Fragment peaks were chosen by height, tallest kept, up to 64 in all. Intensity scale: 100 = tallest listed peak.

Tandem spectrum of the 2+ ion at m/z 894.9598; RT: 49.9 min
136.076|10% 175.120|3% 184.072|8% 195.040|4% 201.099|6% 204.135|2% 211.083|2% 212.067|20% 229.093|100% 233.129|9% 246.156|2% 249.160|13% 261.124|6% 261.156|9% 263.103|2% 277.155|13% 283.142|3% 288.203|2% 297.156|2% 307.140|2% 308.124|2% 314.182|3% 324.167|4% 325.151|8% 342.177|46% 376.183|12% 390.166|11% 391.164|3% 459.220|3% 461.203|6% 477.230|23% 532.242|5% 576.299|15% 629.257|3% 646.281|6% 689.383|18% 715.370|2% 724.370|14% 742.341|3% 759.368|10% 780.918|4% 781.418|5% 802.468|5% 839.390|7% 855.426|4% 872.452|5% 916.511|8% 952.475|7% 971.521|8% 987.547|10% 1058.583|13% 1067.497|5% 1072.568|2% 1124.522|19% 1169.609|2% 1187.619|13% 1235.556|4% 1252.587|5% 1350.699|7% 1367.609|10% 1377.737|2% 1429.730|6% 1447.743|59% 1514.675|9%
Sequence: NNLPYEAANILVTN(deam)GGK
Posterior probability: 99%
Also possible: none
Chemical formula: C78H125N21O27
Monoisotopic mass: 1787.9054 Da
Precursor error: -0.2 ppm
Matched intensity: 74%
Bonds covered: 14 of 16
Protein: Aspartate aminotransferase (aspC, Q55128)
Protein positions: 84-100
Organism: Synechocystis sp.
Annotation:
136.076|10% [imm Y] 175.120|3% [?] 184.072|8% [?] 195.040|4% [?] 201.099|6% [a2] 204.135|2% [y2] 211.083|2% [b2-H2O] 212.067|20% [b2-NH3] 229.093|100% [b2] 233.129|9% [int PY-CO] 246.156|2% [?] 249.160|13% [?] 261.124|6% [int PY] 261.156|9% [y3] 263.103|2% [?] 277.155|13% [?] 283.142|3% [?] 288.203|2% [?] 297.156|2% [?] 307.140|2% [?] 308.124|2% [?] 314.182|3% [a3] 324.167|4% [b3-H2O] 325.151|8% [b3-NH3] 342.177|46% [b3] 376.183|12% [y4] 390.166|11% [int PYE] 391.164|3% [?] 459.220|3% [y5-H2O] 461.203|6% [int PYEA] 477.230|23% [y5] 532.242|5% [int PYEAA] 576.299|15% [y6] 629.257|3% [?] 646.281|6% [int PYEAAN] 689.383|18% [y7] 715.370|2% [y14-H2O 2+] 724.370|14% [y14 2+] 742.341|3% [?] 759.368|10% [?] 780.918|4% [y15 2+] 781.418|5% [y15 2+ iso1] 802.468|5% [y8] 839.390|7% [?] 855.426|4% [?] 872.452|5% [?] 916.511|8% [y9] 952.475|7% [?] 971.521|8% [?] 987.547|10% [y10] 1058.583|13% [y11] 1067.497|5% [?] 1072.568|2% [?] 1124.522|19% [?] 1169.609|2% [y12-H2O] 1187.619|13% [y12] 1235.556|4% [?] 1252.587|5% [?] 1350.699|7% [y13] 1367.609|10% [?] 1377.737|2% [?] 1429.730|6% [y14-H2O] 1447.743|59% [y14] 1514.675|9% [?]

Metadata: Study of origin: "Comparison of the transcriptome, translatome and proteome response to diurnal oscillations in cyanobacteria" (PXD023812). Source organism: Synechocystis sp. PCC 6803 substr. GT-I. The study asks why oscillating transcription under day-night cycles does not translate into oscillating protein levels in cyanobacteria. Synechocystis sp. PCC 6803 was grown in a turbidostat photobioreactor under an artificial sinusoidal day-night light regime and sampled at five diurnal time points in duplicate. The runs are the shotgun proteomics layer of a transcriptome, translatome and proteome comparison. The proteins had been digested by trypsin. The fragmentation method was HCD, and the measurements were made on Q Exactive HF.